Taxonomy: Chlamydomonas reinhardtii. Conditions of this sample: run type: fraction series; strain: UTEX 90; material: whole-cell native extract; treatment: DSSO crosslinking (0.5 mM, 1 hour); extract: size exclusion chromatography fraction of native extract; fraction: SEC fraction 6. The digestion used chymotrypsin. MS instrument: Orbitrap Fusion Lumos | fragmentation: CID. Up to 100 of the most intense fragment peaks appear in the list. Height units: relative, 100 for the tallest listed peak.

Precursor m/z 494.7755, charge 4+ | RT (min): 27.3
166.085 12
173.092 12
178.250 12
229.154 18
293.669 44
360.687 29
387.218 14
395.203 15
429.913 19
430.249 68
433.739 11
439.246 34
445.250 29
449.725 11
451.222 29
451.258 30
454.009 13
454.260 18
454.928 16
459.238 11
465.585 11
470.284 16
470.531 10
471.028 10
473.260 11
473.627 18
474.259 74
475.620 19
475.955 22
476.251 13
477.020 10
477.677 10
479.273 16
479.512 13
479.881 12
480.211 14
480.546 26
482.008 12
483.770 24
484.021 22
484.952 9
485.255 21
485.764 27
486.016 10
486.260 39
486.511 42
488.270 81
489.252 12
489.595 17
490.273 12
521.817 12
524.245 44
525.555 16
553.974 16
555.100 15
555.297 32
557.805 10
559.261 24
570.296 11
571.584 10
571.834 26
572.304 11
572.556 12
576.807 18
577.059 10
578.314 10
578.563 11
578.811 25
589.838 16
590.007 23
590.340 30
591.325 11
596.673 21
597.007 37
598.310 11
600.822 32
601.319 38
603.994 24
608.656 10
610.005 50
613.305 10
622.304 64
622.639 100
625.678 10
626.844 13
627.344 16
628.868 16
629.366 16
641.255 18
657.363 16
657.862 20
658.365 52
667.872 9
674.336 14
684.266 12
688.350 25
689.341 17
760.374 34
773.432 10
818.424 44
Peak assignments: y6++ 360.687, y3 395.203, y12+++ 430.249, y13+++ 473.260, b14+++ 484.952, precursor-H2O++++ 490.273, y4 524.245, y15+++ 553.974, y16+++ 596.673, y16+++ M+1 597.007, y17+++ 625.678, b12++ 628.868, b12++ M+1 629.366, b6 688.350
Peptide matches: {"TSKLEELKAKGAPVEGRY": "90%"}
Calculated monoisotopic mass: 1975.0738 Da; Mass error: -0.5 ppm; Protein match: Uncharacterized protein (CHLRE_16g677000v5, A0A2K3CVB0); Residues: 616-633